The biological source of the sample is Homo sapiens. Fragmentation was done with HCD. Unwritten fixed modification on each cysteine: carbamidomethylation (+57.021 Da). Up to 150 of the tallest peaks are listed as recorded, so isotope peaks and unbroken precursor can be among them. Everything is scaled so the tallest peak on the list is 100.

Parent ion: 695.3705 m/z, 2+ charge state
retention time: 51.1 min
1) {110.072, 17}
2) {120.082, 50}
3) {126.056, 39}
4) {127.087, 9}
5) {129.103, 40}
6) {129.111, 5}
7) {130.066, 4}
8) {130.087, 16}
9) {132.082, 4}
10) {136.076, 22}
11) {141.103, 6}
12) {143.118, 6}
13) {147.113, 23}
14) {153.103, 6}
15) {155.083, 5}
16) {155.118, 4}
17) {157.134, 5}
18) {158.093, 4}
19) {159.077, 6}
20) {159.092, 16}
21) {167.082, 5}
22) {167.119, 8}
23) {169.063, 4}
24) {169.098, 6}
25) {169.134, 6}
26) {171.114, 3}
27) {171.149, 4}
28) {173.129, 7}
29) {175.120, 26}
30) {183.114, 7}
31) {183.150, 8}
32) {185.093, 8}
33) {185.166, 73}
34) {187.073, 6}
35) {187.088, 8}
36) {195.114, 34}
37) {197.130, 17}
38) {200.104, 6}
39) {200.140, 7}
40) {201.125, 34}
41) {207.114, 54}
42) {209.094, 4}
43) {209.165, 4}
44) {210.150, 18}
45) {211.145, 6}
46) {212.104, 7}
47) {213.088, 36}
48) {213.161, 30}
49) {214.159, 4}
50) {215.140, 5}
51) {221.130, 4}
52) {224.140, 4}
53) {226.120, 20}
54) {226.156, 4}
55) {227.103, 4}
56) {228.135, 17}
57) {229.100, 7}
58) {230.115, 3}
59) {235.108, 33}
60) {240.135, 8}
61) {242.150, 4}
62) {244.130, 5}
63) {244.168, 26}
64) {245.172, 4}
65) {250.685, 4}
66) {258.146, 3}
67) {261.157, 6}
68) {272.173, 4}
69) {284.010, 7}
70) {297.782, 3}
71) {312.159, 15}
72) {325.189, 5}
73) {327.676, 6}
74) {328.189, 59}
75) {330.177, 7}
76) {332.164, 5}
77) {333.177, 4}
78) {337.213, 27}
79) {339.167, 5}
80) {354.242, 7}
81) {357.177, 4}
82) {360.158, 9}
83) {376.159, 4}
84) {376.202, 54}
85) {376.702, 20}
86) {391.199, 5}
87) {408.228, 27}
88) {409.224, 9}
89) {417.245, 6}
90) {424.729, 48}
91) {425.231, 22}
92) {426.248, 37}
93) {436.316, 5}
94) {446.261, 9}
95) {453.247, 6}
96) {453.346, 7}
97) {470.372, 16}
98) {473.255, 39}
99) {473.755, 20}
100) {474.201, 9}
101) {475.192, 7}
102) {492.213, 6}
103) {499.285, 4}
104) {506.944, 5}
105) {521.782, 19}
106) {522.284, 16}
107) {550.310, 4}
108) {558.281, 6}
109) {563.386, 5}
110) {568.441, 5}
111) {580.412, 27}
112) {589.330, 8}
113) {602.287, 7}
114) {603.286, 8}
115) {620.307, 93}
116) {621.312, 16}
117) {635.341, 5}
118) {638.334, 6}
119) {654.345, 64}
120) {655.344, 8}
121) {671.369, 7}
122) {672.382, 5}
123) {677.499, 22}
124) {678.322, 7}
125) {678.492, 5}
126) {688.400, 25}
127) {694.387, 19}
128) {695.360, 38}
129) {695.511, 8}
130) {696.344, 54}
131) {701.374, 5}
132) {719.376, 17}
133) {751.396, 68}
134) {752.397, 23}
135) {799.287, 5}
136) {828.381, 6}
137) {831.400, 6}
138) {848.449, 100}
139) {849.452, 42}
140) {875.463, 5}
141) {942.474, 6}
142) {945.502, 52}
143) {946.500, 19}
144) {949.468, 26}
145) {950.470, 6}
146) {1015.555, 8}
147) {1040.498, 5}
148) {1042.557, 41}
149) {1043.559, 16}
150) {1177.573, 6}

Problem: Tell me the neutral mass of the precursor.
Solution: It comes to 1388.726 Da, via (m/z − 1.00728) × 2.

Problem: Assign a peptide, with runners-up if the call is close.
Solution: SFLPPPPPMPGPR - very likely

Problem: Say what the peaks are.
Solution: y1 (175.120), y2 (272.173), y4 (426.248), y6 (654.345), y6²⁺ (327.676), y7 (751.396), y7²⁺ (376.202), y8 (848.449), y8²⁺ (424.729), y9 (945.502), y9²⁺ (473.255), y10 (1042.557), y10²⁺ (521.782), b2 (235.108), y1-NH3 (158.093), y4-NH3 (409.224), a2 (207.114), imm(F) (120.082), y7²⁺+i (376.702), y8²⁺+i (425.231), y9²⁺+i (473.755), y10²⁺+i (522.284), y6+i (655.344), y7+i (752.397), y8+i (849.452), y9+i (946.500), y10+i (1043.559)

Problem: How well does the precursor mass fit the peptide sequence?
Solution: Since the calculated m/z is 695.3710, the error works out to -0.7 ppm.

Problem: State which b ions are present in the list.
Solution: b2.